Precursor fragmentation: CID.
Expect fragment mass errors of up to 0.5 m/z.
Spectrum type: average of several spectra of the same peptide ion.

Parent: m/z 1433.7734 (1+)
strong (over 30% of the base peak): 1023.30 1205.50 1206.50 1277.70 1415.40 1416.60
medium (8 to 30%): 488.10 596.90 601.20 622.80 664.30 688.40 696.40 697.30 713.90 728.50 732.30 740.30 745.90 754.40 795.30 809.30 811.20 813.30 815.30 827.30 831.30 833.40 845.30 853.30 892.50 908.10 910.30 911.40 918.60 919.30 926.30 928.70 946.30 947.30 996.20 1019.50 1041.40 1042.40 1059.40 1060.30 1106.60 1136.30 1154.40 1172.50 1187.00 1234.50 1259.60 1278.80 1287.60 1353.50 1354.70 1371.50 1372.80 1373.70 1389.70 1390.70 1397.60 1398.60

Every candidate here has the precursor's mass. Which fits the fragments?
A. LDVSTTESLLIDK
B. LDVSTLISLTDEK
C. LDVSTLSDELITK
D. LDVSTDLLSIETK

A (LDVSTTESLLIDK).

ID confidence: confident, 99%
Assignments: 601.20 = y5, 1019.50 = y9, 1205.50 = y11 +VS, 946.30 = b9, 1059.40 = b10 +L, 1172.50 = b11 +I, 1287.60 = b12 +D, 815.30 = b8-H2O, 1041.40 = b10-H2O, 1154.40 = b11-H2O, 947.30 = b9 13C, 1042.40 = b10-H2O 13C, 1060.30 = b10 13C, 1206.50 = y11 13C